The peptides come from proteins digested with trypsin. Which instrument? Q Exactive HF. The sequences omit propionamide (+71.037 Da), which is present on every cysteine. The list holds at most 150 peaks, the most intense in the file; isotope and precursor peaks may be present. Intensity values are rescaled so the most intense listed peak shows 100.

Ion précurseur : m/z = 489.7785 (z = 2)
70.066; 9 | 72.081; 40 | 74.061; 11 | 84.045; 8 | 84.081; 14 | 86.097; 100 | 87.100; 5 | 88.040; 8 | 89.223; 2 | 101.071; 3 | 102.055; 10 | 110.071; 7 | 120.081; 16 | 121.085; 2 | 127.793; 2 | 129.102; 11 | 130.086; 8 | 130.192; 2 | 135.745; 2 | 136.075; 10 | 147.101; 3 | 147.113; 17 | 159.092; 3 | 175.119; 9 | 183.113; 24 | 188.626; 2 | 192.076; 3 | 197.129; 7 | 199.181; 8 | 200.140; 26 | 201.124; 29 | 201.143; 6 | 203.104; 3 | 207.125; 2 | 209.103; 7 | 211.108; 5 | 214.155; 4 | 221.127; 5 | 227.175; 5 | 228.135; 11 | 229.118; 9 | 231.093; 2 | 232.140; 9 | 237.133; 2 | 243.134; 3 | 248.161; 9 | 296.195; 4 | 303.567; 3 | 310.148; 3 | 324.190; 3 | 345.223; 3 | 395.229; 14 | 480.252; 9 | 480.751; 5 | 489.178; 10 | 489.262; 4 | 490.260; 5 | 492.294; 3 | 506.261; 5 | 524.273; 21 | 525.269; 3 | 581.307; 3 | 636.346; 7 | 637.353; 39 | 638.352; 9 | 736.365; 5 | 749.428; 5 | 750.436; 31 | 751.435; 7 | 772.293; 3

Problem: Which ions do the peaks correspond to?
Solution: y1 at 147.11, y2 at 248.16, y3 at 395.23, y4 at 524.27, y5 at 637.35, y6 at 750.44, b2 at 229.12, y1-H2O at 129.10, y1-NH3 at 130.09, y4-H2O at 506.26, b2-H2O at 211.11, b3-H2O at 324.19, a1 at 102.06, a2 at 201.12, int(IL-CO) at 199.18, int(IL) at 227.18, int(LE) at 243.13, imm. V at 72.08, imm. T at 74.06, imm. E-H2O at 84.05, imm. K-NH3 at 84.08, imm. L/I at 86.10, imm. F at 120.08, imm. L/I isotope at 87.10, imm. F isotope at 121.09, y5 isotope at 638.35, y6 isotope at 751.44

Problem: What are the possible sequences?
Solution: EVILEFTK
Confidence in the match: 99%

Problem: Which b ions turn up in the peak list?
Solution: b2.